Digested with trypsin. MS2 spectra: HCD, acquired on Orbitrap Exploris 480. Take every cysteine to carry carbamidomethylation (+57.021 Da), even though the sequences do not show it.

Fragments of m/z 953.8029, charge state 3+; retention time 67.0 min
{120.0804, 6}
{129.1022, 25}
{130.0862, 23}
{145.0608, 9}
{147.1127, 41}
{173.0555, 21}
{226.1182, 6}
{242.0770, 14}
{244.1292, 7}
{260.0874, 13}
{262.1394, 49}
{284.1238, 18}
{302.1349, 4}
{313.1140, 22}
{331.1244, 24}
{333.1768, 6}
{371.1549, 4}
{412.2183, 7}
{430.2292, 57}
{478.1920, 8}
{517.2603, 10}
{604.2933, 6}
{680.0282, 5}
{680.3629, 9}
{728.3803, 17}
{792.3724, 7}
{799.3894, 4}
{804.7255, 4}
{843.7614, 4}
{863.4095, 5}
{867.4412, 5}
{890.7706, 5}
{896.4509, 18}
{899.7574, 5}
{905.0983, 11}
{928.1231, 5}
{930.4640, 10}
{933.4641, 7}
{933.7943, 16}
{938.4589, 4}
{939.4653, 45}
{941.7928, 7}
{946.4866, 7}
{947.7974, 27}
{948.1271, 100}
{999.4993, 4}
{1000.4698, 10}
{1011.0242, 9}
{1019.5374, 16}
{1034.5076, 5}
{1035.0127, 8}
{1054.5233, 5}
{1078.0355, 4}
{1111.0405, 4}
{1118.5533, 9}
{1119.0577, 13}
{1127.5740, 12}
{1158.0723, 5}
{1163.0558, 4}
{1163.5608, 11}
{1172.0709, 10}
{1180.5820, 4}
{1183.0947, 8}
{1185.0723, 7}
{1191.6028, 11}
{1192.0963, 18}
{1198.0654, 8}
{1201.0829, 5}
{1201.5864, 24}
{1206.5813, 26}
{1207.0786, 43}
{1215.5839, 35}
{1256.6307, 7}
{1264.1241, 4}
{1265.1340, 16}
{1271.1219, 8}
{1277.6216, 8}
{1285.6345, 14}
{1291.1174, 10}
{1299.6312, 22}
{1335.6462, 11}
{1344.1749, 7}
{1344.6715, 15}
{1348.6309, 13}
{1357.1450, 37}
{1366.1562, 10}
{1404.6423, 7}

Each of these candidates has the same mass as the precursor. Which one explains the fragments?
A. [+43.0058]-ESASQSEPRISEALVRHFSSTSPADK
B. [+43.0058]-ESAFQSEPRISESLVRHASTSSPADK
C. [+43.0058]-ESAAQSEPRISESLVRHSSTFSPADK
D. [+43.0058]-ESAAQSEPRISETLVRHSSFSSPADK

Selected: B, [+43.0058]-ESAFQSEPRISESLVRHASTSSPADK. How many b and y ions match? 18 for A, 27 for B, 15 for C and 16 for D.

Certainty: 0.90
Fragment assignments: 120.0804 = Imm-F, 129.1022 = y1-H2O, 130.0862 = y1-NH3, 145.0608 = a1, 147.1127 = y1, 173.0555 = b1, 242.0770 = b2-H2O, 244.1292 = y2-H2O, 260.0874 = b2, 262.1394 = y2, 284.1238 = int(PAD), 313.1140 = b3-H2O, 331.1244 = b3, 333.1768 = y3, 371.1549 = int(SPAD), 412.2183 = y4-H2O, 430.2292 = y4, 478.1920 = b4, 517.2603 = y5, 604.2933 = y6, 728.3803 = y14++, 792.3724 = y8, 843.7614 = y23+++, 863.4095 = y9, 867.4412 = y24+++, 896.4509 = y25+++, 930.4640 = b16++, 947.7974 = p-H2O+++, 948.1271 = p-NH3+++, 1000.4698 = y10, 1011.0242 = y19-NH3++, 1019.5374 = y19++, 1034.5076 = b18++, 1035.0127 = b18++ M+1, 1078.0355 = b19++, 1119.0577 = y21-NH3++, 1127.5740 = y21++, 1163.0558 = b21-H2O++, 1163.5608 = b21-NH3++, 1172.0709 = b21++, 1183.0947 = y22-NH3++, 1191.6028 = y22++, 1192.0963 = y22++ M+1, 1206.5813 = b22-H2O++, 1207.0786 = b22-NH3++, 1215.5839 = b22++, 1256.6307 = y23-NH3++, 1265.1340 = y23++, 1291.1174 = b24-NH3++, 1299.6312 = b24++, 1335.6462 = y25-NH3++, 1344.1749 = y25++, 1344.6715 = y25++ M+1, 1348.6309 = b25-NH3++, 1357.1450 = b25++, 1404.6423 = b12